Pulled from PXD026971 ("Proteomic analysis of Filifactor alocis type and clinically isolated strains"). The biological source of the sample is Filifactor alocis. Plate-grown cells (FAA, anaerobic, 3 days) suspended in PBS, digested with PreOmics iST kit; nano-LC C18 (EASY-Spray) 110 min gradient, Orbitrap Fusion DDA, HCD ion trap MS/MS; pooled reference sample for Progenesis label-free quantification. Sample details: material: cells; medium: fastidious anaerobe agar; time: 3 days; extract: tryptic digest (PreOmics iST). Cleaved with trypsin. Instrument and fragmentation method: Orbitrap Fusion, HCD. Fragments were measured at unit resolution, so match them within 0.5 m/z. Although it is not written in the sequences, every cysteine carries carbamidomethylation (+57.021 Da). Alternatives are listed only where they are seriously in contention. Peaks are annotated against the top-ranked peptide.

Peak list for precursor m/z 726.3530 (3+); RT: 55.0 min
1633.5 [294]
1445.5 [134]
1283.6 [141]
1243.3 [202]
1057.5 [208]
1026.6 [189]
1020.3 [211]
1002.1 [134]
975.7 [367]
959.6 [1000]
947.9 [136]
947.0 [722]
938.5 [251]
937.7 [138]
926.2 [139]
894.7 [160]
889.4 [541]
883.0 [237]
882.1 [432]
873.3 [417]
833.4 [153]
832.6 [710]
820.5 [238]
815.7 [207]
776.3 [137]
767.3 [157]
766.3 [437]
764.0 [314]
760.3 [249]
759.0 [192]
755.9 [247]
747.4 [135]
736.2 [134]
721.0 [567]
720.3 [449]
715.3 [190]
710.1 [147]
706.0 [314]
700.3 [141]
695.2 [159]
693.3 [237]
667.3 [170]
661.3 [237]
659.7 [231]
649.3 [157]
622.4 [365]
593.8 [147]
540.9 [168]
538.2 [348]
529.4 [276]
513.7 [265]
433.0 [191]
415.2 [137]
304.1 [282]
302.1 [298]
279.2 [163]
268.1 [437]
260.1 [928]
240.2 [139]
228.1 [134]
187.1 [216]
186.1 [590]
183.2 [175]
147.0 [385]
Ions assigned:
  304.1 y2 +ER
  433.0 y3 +E
  661.3 y5 +LD
  760.3 y6 +V
  889.4 y7 +E
  1026.6 y8 +H
  513.7 y8(2+)
  649.3 y11(2+) +GTL
  764.0 y13(2+) +ND
  832.6 y14(2+) +H
  882.1 y15(2+) +V
  938.5 y16(2+) +I
  659.7 y17(3+) +T
  302.1 b3 +EAT
  415.2 b4 +I
  759.0 b14(2+)
  815.7 b15(2+) +L
  873.3 b16(2+) +D
  937.7 b17(2+) +E
  1002.1 b18(2+) +E
  747.4 b7-H2O
  700.3 b13-H2O(2+)
  720.3 prec-H2O(3+)
Putative peptide: EATIVHNDGTLHEVLDEER (99%)
Molecular formula: C91H145N27O35
Theoretical neutral mass: 2176.0396 Da
Protein match: Trk system potassium uptake protein TrkA (trkA, D6GSY3)
Protein positions: 273-291
Protein's organism: Filifactor alocis
Measured neutral mass: 2176.037 Da